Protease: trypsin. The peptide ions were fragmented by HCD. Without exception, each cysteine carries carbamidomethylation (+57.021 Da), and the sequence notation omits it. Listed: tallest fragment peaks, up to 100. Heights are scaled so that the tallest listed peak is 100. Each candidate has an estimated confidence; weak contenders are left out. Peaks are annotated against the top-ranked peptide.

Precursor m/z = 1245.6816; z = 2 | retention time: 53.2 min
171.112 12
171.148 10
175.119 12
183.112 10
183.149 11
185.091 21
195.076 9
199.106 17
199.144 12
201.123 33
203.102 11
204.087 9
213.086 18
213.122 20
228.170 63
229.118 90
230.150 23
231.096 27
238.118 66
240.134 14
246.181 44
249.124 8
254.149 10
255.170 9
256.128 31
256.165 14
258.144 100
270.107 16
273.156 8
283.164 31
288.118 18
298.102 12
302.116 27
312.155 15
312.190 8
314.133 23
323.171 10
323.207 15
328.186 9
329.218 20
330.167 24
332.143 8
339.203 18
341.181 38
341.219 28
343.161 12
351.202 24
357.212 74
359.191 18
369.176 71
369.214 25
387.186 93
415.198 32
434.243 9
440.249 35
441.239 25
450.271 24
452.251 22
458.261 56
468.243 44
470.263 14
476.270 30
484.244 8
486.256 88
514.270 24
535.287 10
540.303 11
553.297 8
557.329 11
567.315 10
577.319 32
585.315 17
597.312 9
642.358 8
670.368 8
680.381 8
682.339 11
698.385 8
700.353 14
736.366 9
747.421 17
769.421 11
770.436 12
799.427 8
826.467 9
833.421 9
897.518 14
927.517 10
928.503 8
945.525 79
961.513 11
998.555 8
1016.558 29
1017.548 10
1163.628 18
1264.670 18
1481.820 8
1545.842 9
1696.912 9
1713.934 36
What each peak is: {"y2": 246.181, "y4": 476.270, "y5": 577.319, "y7": 747.421, "y9": 945.525, "y10": 1016.558, "y11": 1163.628, "y12": 1264.670, "b2": 229.118, "b3": 330.167, "b4": 387.186, "b5": 486.256, "b6": 585.315, "b15": 1545.842, "y2-18": 228.170, "y3-18": 357.212, "y4-18": 458.261, "y9-18": 927.517, "y9-17": 928.503, "y10-18": 998.555, "y17-64": 1713.934, "b3-18": 312.155, "b4-18": 369.176, "b5-18": 468.243, "b6-18": 567.315, "a2": 201.123, "a4": 359.191, "a6": 557.329, "int(GL)": 171.112, "int(VV-28)": 171.148, "int(TT-18)": 185.091, "int(PT)": 199.106, "int(VV)": 199.144, "int(TT)": 203.102, "int(ET-18)": 213.086, "int(ET)": 231.096, "int(PTG-18)": 238.118, "int(TGV-18)": 240.134, "int(TF)": 249.124, "int(PTG)": 256.128, "int(GVV)": 256.165, "int(TGV)": 258.144, "int(ETG-18)": 270.107, "int(ETG)": 288.118, "int(PGM(+15.99))": 302.116, "int(TTE-18)": 314.133, "int(TTE)": 332.143, "int(PTGL)": 369.214, "int(PGM(+15.99)L)": 415.198, "int(PTGLT)": 470.263, "int(PGM(+15.99)LV)": 514.270}
Top candidate: VETGVVKPGM(+15.99)LVTFAPTGLTTEVK - 50%; alternatively VETGVLKPGM(+15.99)VVTFAPTGLTTEVK - 40%; alternatively VETGVVKP(+15.99)GMLVTFAPTGLTTEVK - 5%
Observed mass: 2489.349 Da